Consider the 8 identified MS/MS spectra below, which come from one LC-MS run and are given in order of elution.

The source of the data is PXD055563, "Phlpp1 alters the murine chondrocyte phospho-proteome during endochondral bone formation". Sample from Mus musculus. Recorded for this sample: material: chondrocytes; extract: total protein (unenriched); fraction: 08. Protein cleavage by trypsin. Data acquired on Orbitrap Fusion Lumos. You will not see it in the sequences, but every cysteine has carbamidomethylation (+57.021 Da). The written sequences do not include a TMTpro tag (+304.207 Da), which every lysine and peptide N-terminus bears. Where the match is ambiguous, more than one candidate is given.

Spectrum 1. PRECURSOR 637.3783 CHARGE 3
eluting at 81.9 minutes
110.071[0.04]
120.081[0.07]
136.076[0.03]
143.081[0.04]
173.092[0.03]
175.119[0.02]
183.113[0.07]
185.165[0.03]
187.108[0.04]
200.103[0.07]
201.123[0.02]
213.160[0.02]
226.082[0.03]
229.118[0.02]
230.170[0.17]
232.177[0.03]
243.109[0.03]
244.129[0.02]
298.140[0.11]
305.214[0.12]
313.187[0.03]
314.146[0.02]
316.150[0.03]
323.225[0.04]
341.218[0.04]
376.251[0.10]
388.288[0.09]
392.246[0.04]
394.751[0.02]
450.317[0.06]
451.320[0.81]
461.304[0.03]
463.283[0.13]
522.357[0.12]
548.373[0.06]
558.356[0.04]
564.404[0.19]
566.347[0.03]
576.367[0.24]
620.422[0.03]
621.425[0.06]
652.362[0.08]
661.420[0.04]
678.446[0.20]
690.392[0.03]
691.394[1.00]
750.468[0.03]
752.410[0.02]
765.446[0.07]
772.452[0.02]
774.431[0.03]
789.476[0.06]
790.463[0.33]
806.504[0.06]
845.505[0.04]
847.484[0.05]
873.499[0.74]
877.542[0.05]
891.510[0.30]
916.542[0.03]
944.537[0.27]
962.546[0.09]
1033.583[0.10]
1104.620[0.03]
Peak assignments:
  451.320 y1 +K
  564.404 y2 +I
  678.446 y3 +N
  806.504 y4 +Q
  877.542 y5 +A
  376.251 b1 +A
  463.283 b2 +S
  576.367 b3 +I
  691.394 b4 +D
  790.463 b5 +V
  891.510 b6 +T
  962.546 b7 +A
  1033.583 b8 +A
  1104.620 b9 +A
  661.420 y3-NH3
  789.476 y4-NH3
  558.356 b3-H2O
  772.452 b5-H2O
  873.499 b6-H2O
  944.537 b7-H2O
  548.373 a3
  143.081 AA internal
  173.092 TA internal
  183.113 SI-H2O internal
  200.103 AQ internal
  201.123 SI internal
  229.118 ID internal
  243.109 QN internal
  244.129 TAA internal
  298.140 SID-H2O internal
  314.146 AQN internal
  316.150 SID internal
  305.214 cleaved tag
Likeliest peptide: ASIDVTAAAQNIK (0.99)
Chemical formula: C71[13C]14H146N18[15N]4O26
Measured neutral mass: 1909.113 Da
Residues whose order the peaks leave open: none

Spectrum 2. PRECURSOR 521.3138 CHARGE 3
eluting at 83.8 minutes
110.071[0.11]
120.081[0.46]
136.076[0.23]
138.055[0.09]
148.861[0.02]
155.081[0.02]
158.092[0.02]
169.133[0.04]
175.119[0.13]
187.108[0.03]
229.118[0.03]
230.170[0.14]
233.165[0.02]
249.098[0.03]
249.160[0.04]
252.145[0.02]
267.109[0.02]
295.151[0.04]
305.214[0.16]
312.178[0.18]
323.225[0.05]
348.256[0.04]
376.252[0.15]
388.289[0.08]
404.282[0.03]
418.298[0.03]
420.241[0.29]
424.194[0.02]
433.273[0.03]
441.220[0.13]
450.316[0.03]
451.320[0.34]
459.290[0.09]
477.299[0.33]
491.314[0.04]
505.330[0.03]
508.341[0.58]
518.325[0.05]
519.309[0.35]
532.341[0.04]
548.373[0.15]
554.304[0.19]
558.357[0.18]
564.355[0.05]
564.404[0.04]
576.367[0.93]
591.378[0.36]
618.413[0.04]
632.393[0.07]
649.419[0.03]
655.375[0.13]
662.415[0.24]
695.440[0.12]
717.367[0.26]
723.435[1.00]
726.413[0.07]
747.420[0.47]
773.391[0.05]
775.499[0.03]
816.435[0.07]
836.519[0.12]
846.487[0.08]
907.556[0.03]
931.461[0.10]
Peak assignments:
  451.320 y1 +K
  508.341 y2 +G
  655.375 y3 +M[+15.9949]
  726.413 y4 +A
  376.252 b1 +A
  477.299 b2 +T
  576.367 b3 +V
  723.435 b4 +F
  836.519 b5 +L
  907.556 b6 +A
  491.314 y2-NH3
  591.378 y3-CH4SO
  662.415 y4-CH4SO
  775.499 y5-CH4SO
  459.290 b2-H2O
  558.357 b3-H2O
  348.256 a1
  548.373 a3
  695.440 a4
  120.081 imm(F)
  305.214 cleaved tag
Likeliest peptide: ATVFLAM[+15.9949]GK (0.99)
Chemical formula: C59[13C]14H122N12[15N]4O18S
Species: Mus musculus
Measured neutral mass: 1560.920 Da
Residues whose order the peaks leave open: none
Probable co-eluting peptide: DVLDVYIEHR/3 at m/z 521.62, with y1 175.119, y2 312.178, y3 441.220, b2 519.309, y4 554.304, b3 632.393, y5 717.367, b4 747.420, y6 816.435, b5 846.487, y7 931.461

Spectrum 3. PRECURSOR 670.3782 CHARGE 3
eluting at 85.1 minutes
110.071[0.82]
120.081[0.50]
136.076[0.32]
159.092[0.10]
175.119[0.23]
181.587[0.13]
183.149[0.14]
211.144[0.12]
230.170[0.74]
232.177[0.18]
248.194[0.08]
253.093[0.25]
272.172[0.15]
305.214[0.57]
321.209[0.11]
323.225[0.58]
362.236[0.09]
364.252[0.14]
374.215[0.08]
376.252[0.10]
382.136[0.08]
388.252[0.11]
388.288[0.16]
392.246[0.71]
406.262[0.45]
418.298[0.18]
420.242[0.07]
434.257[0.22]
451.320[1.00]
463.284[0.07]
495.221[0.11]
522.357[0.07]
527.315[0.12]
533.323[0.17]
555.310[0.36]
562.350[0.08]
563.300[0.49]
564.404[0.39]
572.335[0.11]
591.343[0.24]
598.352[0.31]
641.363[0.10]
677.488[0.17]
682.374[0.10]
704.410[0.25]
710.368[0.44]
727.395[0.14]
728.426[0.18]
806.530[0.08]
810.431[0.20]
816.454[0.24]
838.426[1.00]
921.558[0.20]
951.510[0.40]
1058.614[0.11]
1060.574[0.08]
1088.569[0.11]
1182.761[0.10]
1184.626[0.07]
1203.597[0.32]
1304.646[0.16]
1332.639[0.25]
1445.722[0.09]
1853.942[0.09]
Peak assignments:
  451.320 y1 +K
  564.404 y2 +L
  677.488 y3 +L
  806.530 y4 +E
  921.558 y5 +D
  1058.614 y6 +H
  434.257 b1 +E
  563.300 b2 +E
  710.368 b3 +F
  838.426 b4 +Q
  951.510 b5 +I
  1088.569 b6 +H
  1203.597 b7 +D
  1332.639 b8 +E
  1445.722 b9 +L
  406.262 a1
  682.374 a3
  810.431 a4
  1060.574 a6
  1304.646 a8
  253.093 HD internal
  382.136 HDE internal
  495.221 IHDE internal
  110.071 imm(H)
  120.081 imm(F)
  305.214 cleaved tag
Likeliest peptide: EEFQIHDELLK (0.99)
Chemical formula: C79[13C]14H147N17[15N]4O27
Species: Mus musculus
Measured neutral mass: 2008.113 Da
Residues whose order the peaks leave open: none

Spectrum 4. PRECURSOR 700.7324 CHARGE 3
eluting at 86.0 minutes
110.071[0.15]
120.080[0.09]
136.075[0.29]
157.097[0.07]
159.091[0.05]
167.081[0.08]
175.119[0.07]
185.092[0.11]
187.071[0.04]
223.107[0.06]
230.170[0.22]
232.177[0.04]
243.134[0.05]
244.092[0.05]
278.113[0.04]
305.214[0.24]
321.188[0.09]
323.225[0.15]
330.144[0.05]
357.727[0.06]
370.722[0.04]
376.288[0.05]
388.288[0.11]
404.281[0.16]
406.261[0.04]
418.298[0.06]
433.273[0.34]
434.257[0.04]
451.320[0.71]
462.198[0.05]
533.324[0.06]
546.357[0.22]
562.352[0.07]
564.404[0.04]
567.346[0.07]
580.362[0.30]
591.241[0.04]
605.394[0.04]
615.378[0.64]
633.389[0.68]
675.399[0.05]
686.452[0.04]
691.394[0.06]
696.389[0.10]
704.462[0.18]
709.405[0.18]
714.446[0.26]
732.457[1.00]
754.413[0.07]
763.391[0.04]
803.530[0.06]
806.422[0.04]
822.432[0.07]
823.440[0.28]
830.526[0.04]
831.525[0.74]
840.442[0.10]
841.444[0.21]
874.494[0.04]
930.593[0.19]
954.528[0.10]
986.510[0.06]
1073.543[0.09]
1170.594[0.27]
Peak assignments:
  451.320 y1 +K
  580.362 y2 +E
  709.405 y3 +E
  823.440 y4 +N
  986.510 y5 +Y
  1073.543 y6 +S
  1170.594 y7 +P
  433.273 b1 +Q
  546.357 b2 +L
  633.389 b3 +S
  732.457 b4 +V
  831.525 b5 +V
  930.593 b6 +V
  562.352 y2-H2O
  691.394 y3-H2O
  806.422 y4-NH3
  615.378 b3-H2O
  714.446 b4-H2O
  605.394 a3
  704.462 a4
  803.530 a5
  157.097 PS-CO internal
  167.081 PS-H2O internal
  185.092 PS internal
  244.092 NE internal
  278.113 YN internal
  462.198 PSYN internal
  591.241 PSYNE internal
  136.075 imm(Y)
  305.214 cleaved tag
Likeliest peptide: QLSVVVPSYNEEK (0.99)
Chemical formula: C82[13C]14H156N18[15N]4O29
Species: Mus musculus
Measured neutral mass: 2099.175 Da
Residues whose order the peaks leave open: none

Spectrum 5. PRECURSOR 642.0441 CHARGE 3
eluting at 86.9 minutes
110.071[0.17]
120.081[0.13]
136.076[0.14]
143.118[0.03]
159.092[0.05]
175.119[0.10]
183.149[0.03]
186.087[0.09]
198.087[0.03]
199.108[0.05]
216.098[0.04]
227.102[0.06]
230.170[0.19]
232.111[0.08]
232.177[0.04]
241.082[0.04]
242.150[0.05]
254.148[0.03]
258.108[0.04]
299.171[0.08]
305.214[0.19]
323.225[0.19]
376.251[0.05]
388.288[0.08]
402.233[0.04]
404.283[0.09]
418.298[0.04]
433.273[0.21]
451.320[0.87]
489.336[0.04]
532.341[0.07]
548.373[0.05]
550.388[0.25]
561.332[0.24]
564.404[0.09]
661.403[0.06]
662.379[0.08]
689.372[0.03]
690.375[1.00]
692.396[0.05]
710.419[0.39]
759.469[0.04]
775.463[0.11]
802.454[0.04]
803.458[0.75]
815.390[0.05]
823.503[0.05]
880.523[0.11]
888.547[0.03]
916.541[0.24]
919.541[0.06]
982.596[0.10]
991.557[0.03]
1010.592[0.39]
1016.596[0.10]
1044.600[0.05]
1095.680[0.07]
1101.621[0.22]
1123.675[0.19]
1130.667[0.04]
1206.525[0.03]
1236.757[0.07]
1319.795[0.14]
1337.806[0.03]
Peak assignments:
  451.320 y1 +K
  550.388 y2 +V
  710.419 y3 +C
  823.503 y4 +I
  880.523 y5 +G
  433.273 b1 +Q
  561.332 b2 +Q
  690.375 b3 +E
  803.458 b4 +L
  916.541 b5 +I
  1044.600 b6 +Q
  1101.621 b7 +G
  991.557 y6-NH3
  662.379 a3
  775.463 a4
  888.547 a5
  186.087 QG internal
  242.150 IQ internal
  258.108 QE internal
  299.171 IQG internal
  305.214 cleaved tag
Likeliest peptide: QQELIQGICVK (0.99)
Chemical formula: C72[13C]14H148N18[15N]4O24S
Species: Mus musculus
Measured neutral mass: 1923.110 Da
Residues whose order the peaks leave open: none

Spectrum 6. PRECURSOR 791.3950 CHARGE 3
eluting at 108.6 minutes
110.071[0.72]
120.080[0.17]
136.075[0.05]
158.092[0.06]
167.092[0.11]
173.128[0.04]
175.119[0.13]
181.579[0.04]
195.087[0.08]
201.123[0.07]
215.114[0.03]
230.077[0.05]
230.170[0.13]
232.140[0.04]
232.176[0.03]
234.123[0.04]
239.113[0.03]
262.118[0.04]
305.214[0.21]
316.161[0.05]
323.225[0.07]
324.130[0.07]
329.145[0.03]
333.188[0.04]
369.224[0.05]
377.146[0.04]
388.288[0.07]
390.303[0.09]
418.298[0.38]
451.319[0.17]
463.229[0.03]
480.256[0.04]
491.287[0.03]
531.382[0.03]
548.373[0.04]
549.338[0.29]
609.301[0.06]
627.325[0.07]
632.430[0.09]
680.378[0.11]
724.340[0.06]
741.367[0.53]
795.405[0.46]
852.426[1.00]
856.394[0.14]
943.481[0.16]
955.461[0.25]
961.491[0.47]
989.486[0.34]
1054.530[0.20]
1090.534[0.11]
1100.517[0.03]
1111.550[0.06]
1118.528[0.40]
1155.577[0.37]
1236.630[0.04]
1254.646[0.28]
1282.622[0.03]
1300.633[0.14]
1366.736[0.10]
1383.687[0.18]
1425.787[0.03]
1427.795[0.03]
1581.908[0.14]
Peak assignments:
  175.119 y1 +R
  232.140 y2 +G
  333.188 y3 +T
  480.256 y4 +F
  627.325 y5 +F
  741.367 y6 +N
  856.394 y7 +D
  955.461 y8 +V
  1054.530 y9 +V
  1155.577 y10 +T
  1254.646 y11 +V
  1383.687 y12 +E
  418.298 b1 +L
  549.338 b2 +M
  680.378 b3 +M
  795.405 b4 +D
  852.426 b5 +G
  989.486 b6 +H
  1118.528 b7 +E
  609.301 b8++ +V
  158.092 y1-NH3
  215.114 y2-NH3
  316.161 y3-NH3
  463.229 y4-NH3
  724.340 y6-NH3
  1236.630 y11-H2O
  1100.517 b7-H2O
  1300.633 b9-H2O
  1090.534 b17-H2O++
  390.303 a1
  961.491 a6
  167.092 GH-CO internal
  173.128 VT-CO internal
  195.087 GH internal
  201.123 VT internal
  230.077 DN internal
  234.123 NF-CO internal
  262.118 NF internal
  324.130 GHE internal
  329.145 VDN internal
  377.146 DNF internal
  110.071 imm(H)
  120.080 imm(F)
  305.214 cleaved tag
Likeliest peptide: LMMDGHEVTVVDNFFTGR (0.99)
Chemical formula: C98[13C]7H163N25[15N]2O31S2
Species: Mus musculus
Measured neutral mass: 2371.163 Da
Residues whose order the peaks leave open: none

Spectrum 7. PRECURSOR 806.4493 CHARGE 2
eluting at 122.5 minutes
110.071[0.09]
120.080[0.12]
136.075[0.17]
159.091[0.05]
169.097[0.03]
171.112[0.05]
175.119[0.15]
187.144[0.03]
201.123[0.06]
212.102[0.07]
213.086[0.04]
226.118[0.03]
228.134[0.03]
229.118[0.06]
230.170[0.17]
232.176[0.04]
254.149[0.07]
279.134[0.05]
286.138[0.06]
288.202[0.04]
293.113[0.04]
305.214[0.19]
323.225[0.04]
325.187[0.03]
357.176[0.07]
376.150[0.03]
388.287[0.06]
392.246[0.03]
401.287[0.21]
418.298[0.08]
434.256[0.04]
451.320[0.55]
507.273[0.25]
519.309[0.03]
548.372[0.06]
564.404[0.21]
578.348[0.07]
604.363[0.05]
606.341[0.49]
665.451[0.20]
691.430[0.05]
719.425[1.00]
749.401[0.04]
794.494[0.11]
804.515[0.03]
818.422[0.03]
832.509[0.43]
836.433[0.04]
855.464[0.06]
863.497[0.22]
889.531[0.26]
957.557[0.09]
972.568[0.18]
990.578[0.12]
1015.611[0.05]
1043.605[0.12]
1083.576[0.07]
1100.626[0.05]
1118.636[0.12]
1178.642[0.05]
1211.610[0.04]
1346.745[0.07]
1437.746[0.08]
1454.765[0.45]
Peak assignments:
  175.119 y1 +R
  288.202 y2 +L
  401.287 y3 +L
  863.497 y7
  1178.642 y10 +TVD
  434.256 b1 +E
  749.401 b4 +TVD
  836.433 b5 +S
  1211.610 b8 +FLD
  818.422 b5-H2O
  120.080 imm(F)
  305.214 cleaved tag
Likeliest peptide: ETVDSFLDLLR (0.90)
Chemical formula: C66[13C]7H119N15[15N]2O23
Species: Mus musculus
Measured neutral mass: 1610.884 Da
Residues whose order the peaks leave open: T2-D4, F6-D8

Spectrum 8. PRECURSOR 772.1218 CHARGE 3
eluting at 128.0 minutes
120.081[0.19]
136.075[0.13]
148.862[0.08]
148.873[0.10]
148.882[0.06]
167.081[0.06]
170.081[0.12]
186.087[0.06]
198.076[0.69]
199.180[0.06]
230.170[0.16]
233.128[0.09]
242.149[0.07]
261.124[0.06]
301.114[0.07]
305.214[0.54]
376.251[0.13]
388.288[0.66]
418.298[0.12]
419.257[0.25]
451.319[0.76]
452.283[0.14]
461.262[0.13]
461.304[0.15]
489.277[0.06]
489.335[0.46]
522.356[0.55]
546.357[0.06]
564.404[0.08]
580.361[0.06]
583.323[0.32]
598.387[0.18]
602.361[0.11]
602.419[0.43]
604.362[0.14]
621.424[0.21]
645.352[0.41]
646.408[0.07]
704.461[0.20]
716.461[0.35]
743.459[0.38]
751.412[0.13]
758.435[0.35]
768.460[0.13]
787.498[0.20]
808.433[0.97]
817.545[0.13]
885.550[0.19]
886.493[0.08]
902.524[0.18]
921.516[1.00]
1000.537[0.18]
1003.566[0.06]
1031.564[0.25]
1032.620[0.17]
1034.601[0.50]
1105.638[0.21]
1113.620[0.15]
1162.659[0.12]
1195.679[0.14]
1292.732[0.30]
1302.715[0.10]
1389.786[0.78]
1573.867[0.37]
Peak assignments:
  451.319 y1 +K
  522.356 y2 +A
  621.424 y3 +V
  768.460 y4 +M[+15.9949]
  452.283 b1 +F
  583.323 b2 +M
  751.412 b4 +PA
  808.433 b5 +G
  921.516 b6 +L
  1034.601 b7 +I
  1105.638 b8 +A
  1162.659 b9 +G
  704.461 y4-CH4SO
  817.545 y5-CH4SO
  1302.715 b11-H2O
  242.149 AGL internal
  120.081 imm(F)
  305.214 cleaved tag
Likeliest peptide: FMPAGLIAGASLLM[+15.9949]VAK (0.99)
Chemical formula: C94[13C]14H182N20[15N]4O26S2
Species: Mus musculus
Measured neutral mass: 2313.344 Da
Residues whose order the peaks leave open: P3-A4, A10-L13
Probable co-eluting peptide: NPELQNLLLDDFFK/3 at m/z 772.10, with y2 598.387, b3 645.352, b4 758.435, b5 886.493, b6 1000.537, b7 1113.620